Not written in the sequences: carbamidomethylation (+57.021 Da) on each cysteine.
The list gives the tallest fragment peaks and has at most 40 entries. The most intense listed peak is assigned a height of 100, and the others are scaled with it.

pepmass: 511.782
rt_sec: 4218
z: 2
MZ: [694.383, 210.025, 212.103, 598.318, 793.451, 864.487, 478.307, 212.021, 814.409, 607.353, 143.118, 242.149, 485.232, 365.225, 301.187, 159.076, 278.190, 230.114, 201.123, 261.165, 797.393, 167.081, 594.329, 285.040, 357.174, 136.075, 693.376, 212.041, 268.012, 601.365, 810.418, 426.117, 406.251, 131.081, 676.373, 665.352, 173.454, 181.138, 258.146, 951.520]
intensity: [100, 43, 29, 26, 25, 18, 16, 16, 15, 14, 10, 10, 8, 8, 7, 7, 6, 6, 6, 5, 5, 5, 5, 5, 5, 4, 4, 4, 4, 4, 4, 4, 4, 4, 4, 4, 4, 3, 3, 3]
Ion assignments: 694.383 y6 | 212.103 b3-H2O | 793.451 y7 | 864.487 y8 | 478.307 y4 | 607.353 y5 | 365.225 y3 | 159.076 b2 | 278.190 y2 | 230.114 b3 | 201.123 internal LS | 261.165 y2-NH3 | 131.081 a2 | 676.373 y6-H2O | 181.138 y1 | 258.146 internal SAV | 951.520 y9
Hits:
1) ASAVSELSPR(+6.02), probability 99%
Elemental formula: C36[13C]6H73N13O16
Bond coverage: 9 of 9
Species: Homo sapiens
Precursor neutral mass: 1021.549 Da

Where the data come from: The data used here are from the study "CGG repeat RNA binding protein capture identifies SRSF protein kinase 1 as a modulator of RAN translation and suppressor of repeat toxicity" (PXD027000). Sampled organism(s): Homo sapiens. The protease used was trypsin. Fragmentation by HCD; spectra measured on Orbitrap Fusion.